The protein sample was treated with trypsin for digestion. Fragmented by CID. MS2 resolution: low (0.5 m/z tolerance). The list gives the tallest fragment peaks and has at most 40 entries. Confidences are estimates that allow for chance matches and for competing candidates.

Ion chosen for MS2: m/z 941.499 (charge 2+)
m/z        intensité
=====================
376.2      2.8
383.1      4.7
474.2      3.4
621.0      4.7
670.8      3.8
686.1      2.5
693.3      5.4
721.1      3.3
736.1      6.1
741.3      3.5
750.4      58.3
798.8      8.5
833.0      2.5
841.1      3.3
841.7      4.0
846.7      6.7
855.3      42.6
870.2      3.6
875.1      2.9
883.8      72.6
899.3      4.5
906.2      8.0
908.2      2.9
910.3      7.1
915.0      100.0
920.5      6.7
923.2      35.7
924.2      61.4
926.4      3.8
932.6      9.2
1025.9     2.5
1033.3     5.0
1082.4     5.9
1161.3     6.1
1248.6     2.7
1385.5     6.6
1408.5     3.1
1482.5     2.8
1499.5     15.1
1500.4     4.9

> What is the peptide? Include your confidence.
[TMT6plex]-EDVLSFIQSHNPLGP
How sure: very high
Also possible: none

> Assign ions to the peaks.
y4 383.1
b2 474.2
b4 686.1
y7 721.1
b11++ 750.4
b12++ 798.8
b13++ 855.3
b14++ 883.8
b6 920.5
b7 1033.3
b8 1161.3
b9 1248.6
b10 1385.5
y13 1408.5
b11-NH3 1482.5
b11 1499.5
b11 iso1 1500.4

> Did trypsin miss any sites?
It has none.

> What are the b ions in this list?
b2, b4, b6, b7, b8, b9, b10, b11, b12, b13 and b14.